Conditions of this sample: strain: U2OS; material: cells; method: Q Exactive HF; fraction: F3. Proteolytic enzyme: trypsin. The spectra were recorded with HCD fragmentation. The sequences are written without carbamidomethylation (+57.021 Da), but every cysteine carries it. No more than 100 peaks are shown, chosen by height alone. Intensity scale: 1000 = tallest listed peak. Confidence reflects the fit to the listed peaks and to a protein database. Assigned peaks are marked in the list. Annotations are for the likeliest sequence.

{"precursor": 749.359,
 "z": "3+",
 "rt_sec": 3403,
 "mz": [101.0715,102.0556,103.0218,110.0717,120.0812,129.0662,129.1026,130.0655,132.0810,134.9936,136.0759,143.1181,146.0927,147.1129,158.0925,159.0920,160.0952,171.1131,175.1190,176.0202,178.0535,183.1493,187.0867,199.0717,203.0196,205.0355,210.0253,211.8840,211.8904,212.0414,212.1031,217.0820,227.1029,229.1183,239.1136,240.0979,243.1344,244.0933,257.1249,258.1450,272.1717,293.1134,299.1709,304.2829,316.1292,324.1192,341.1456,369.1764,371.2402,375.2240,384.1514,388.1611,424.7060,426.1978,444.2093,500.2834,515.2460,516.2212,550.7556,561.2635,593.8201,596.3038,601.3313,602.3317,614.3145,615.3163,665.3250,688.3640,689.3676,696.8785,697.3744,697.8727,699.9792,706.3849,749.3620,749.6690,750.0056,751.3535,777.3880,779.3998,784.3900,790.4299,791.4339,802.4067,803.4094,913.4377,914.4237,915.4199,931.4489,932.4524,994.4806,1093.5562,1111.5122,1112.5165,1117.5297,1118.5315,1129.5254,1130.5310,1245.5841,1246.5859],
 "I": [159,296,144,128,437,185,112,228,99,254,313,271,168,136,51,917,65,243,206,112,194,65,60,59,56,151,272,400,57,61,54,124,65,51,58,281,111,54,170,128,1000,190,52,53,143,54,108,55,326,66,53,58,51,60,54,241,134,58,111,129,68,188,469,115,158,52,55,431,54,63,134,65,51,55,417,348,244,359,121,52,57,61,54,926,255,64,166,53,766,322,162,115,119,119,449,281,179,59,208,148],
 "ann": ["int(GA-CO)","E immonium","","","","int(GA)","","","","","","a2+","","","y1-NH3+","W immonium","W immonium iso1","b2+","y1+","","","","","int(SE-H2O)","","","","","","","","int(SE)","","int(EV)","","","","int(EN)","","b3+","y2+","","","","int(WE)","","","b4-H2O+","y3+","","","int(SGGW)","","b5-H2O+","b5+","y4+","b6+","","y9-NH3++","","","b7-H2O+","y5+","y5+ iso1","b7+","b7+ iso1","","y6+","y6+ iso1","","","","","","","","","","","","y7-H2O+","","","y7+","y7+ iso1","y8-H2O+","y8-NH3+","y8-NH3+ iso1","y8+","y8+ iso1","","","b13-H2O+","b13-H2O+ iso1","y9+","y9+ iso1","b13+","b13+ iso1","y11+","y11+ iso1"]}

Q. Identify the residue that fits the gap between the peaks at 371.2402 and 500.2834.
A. Between the peaks lies a gap of 129.0432, matching glutamate (E), for which the residue mass is 129.0426.

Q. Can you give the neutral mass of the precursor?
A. 2245.055 Da, found by subtracting 1.00728 from the m/z and multiplying the difference by 3.

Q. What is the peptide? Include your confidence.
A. GLSEGAVSGGWGAWENSTEVPR, 99%

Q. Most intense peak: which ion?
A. m/z: 272.1717 | Ion: y2+ | Description: the last 2 residues (PR), charge 1+